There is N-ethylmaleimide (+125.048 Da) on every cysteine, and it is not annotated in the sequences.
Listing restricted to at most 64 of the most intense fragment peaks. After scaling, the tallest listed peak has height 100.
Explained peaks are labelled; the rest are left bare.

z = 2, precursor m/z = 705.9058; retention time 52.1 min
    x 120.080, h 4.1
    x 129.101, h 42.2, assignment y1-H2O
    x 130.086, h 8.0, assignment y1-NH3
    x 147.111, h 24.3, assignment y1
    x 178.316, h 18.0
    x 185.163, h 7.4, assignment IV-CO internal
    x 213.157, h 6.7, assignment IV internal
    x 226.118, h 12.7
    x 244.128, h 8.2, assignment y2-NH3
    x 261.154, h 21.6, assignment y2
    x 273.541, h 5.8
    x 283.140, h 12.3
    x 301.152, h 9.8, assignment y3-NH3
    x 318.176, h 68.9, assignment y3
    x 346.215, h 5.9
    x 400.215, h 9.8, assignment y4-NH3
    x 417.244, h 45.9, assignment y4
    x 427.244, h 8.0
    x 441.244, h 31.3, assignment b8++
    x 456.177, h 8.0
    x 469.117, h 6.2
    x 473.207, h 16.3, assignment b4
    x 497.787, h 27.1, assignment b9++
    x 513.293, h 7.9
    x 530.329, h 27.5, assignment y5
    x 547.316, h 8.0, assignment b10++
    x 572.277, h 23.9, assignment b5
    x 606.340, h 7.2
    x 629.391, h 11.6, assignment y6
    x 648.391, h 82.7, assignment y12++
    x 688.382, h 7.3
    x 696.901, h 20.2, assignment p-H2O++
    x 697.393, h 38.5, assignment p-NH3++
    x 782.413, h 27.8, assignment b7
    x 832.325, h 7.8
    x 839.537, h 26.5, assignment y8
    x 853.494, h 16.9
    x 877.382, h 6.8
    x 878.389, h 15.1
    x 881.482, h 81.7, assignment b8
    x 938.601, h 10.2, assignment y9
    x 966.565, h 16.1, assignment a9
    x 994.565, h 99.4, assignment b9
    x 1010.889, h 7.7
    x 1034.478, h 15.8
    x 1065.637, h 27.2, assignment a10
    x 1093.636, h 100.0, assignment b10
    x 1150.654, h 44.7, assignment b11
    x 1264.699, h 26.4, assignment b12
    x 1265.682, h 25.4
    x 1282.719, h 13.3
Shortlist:
1. DSNRVPIVLVGNK | 99%
PTMs: none
Chemical formula: C61H107N19O19
Monoisotopic mass: 1409.7991 Da
Cleavages seen: 9 of 12
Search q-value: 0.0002
Precursor neutral mass: 1409.797 Da
Residues the ladder does not order: S2-R4, P6-I7

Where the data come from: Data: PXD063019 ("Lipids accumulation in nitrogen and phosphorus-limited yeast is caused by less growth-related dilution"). Species in the dataset: Yarrowia lipolytica and Rhodotorula toruloides. Sample conditions: strain: IFO0880; material: cells; method: label-free data-dependent acquisition, Orbitrap Fusion Lumos. enzyme=trypsin. The method of fragmentation was HCD.